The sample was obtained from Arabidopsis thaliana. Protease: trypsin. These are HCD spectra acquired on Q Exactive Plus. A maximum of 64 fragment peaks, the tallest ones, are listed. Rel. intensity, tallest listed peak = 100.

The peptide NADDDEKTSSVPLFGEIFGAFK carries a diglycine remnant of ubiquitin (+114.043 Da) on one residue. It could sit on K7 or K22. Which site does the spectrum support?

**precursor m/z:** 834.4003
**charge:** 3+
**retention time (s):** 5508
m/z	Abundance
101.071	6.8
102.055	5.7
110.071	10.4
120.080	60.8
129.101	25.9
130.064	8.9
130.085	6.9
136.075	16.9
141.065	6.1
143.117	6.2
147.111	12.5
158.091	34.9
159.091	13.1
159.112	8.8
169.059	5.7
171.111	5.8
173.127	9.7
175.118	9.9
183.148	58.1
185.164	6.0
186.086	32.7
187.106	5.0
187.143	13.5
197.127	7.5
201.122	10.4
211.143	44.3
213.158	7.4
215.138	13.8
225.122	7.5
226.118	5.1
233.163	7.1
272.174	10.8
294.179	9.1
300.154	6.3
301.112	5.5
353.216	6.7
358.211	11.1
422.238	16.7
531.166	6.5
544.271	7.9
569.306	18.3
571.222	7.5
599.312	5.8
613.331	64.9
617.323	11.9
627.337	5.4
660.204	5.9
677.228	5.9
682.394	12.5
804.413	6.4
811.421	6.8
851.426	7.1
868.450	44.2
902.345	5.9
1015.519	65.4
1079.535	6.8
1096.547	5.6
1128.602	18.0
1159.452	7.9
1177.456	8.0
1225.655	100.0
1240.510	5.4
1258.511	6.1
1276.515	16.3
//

The modified residue is K7: NADDDEK(gg)TSSVPLFGEIFGAFK. There is a fit between y11^2 at 613.331, y9 at 1015.519 and y11 at 1225.655 and K7, and none between y11^2 at 613.331, y9 at 1015.519 and y11 at 1225.655 and K22.

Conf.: confident
Matched peaks:
ion	m/z
y1	147.111
y2	294.179
y4	422.238
y5	569.306
y6	682.394
y7	811.421
y8	868.450
y9	1015.519
y10	1128.602
y11	1225.655
y11^2	613.331
b2	186.086
b3	301.112
b5	531.166
b6	660.204
b7	902.345
b10	1177.456
b11	1276.515
y1-18	129.101
y1-17	130.085
y8-17	851.426
b2-17	169.059
b10-18	1159.452
b11-18	1258.511
a2	158.091
int. SV-28	159.112
int. PL-28	183.148
int. SV	187.106
int. VP	197.127
int. PL	211.143
int. GEI	300.154
int. PLF	358.211
int. PLFGE	544.271
imm(E)	102.055
imm(F)	120.080